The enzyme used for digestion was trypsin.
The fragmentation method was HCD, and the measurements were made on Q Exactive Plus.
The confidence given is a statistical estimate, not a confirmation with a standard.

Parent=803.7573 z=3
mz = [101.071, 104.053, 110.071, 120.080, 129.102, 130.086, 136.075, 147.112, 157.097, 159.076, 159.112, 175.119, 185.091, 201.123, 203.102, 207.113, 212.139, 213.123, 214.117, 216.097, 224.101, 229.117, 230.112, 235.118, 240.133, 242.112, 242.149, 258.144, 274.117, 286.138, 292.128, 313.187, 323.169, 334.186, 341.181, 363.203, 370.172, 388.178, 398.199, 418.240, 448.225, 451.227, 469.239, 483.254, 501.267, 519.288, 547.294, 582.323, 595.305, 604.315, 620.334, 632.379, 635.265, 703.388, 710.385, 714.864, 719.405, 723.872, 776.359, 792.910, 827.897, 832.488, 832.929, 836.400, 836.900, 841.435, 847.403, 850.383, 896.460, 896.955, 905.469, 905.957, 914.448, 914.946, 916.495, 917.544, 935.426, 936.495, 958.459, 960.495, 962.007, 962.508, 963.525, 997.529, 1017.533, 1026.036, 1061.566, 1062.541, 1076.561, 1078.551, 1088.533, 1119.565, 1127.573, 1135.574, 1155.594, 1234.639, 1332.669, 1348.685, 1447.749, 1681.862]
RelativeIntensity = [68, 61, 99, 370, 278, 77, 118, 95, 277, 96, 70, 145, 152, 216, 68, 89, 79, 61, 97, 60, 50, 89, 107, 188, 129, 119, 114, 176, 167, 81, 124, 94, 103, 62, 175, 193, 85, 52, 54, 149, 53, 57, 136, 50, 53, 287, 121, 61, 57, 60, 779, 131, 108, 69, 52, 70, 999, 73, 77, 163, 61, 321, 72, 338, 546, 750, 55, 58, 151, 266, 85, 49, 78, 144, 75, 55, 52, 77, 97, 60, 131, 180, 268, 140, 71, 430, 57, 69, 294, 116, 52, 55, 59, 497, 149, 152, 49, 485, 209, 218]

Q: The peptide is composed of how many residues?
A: Its length is 24 residues.

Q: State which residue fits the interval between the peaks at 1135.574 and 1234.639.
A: Observed 99.065, residue mass 99.068, matched to valine (V).

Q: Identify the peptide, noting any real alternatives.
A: {"VGTTGAIQPHVNVGDMIVTTGSVR": "99%"}

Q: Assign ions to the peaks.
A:
101.071	immonium Q
104.053	immonium M
110.071	immonium H
129.102	a2
157.097	b2
159.076	GT internal
175.119	y1
185.091	TT-H2O internal
201.123	VT internal
203.102	TT internal
214.117	VN internal
230.112	TGA internal
235.118	PH internal
240.133	b3-H2O
242.149	IQ internal
258.144	b3
313.187	AIQ internal
334.186	PHV internal
341.181	b4-H2O
398.199	b5-H2O
418.240	y4
469.239	b6-H2O
519.288	y5
547.294	PHVNV internal
582.323	b7-H2O
604.315	PHVNVG internal
620.334	y6
710.385	b8-H2O
714.864	b15-H2O++
719.405	y7
723.872	b15++
792.910	y15++
832.488	y8
832.929	y16-NH3++
841.435	y16++
896.460	y17-H2O++
896.955	y17-NH3++
905.469	y17++
962.007	y18++
962.508	b10
963.525	y9
997.529	y19++
1026.036	y20++
1061.566	b11
1076.561	y21++
1078.551	y10
1135.574	y11
1155.594	y23++
1234.639	y12
1348.685	y13
1447.749	y14
1681.862	y16

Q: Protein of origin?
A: Uridine phosphorylase (VC_1034, Q9KT71), residues 96 to 119.

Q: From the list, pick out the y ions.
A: y1, y4, y5, y6, y7, y8, y9, y10, y11, y12, y13, y14, y15, y16, y17, y18, y19, y20, y21 and y23.

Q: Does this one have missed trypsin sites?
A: No site was missed.

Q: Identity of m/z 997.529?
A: The ion y19++ gives the peak at m/z 997.529; it corresponds to the last 19 residues (AIQPHVNVGDMIVTTGSVR), charge 2+.